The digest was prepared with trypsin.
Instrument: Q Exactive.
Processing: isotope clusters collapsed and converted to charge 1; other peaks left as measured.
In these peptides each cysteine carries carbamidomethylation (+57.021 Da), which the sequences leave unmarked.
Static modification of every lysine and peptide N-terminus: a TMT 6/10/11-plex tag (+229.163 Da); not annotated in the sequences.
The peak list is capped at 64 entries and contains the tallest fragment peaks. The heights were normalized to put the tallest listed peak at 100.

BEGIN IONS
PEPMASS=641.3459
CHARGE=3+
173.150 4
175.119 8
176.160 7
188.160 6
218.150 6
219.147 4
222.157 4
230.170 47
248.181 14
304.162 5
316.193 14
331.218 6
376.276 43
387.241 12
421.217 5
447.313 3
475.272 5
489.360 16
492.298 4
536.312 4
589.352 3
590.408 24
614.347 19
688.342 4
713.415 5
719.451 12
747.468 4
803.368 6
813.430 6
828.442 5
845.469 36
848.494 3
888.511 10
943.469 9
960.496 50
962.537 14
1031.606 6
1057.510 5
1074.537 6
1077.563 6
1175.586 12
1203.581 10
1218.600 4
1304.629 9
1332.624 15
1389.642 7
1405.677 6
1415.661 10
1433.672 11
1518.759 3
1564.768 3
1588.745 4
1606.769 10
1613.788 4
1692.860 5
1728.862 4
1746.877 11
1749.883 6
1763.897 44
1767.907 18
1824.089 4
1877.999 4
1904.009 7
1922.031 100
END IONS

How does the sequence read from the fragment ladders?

Precursor m/z 641.3459, charge 3+, neutral mass 1921.016 Da.

y series, C-terminal end first, starting from the mass of water plus a proton (19.018):
y1 376.276: +357.258 = K(+229.16)
y2 489.360: +113.084 = L/I
y3 590.408: +101.048 = T
y4 719.451: +129.043 = E
y5 848.494: +129.043 = E
y6 962.537: +114.043 = N
y7 1077.563: +115.026 = D
Step from the last y ion to MH+: 844.46 = a stretch of undetermined residues

Beginning at a proton (1.007), read the b ions from the N-terminus:
b1 331.218: +330.211 = T with the terminal +229.16
b3 475.272: +144.054 = a gap that fits G + S (order open)
b ion 845.469: +370.197 = a stretch of undetermined residues
b ion 960.496: +115.027 = D
b ion 1074.537: +114.041 = N
b ion 1203.581: +129.044 = E
b ion 1332.624: +129.043 = E
b ion 1433.672: +101.048 = T
Last b ion to whole peptide (MH+, less water): 470.34 = a gap that fits K(+229.16) + L/I (order open)

What the steps support is T<144.054><370.197>DNEETLK; they leave the rest open. Leu and Ile weigh the same, so both are written L.

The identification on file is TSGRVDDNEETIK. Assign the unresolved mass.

SG weighs 144.053, for the gap of 144.054.
RVD weighs 370.196, for the gap of 370.197.
Its calculated mass is 1921.016 Da, and the precursor gives 1921.016.

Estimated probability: 0.99
Annotation: intact tag 230.170, b(4) 2+ 316.193, b(1) 331.218, y(1) 376.276, b(3) 475.272, y(2) 489.360, y(3) 590.408, b(4)-NH3 614.347, b(5)-NH3 713.415, y(4) 719.451, b(6)-NH3 828.442, b(6) 845.469, y(5) 848.494, b(7)-NH3 943.469, b(7) 960.496, y(6) 962.537, b(8)-NH3 1057.510, b(8) 1074.537, y(7) 1077.563, a(9) 1175.586, b(9) 1203.581, a(10) 1304.629, b(10) 1332.624, a(11) 1405.677, b(11)-H2O 1415.661, b(11) 1433.672, precursor 1922.031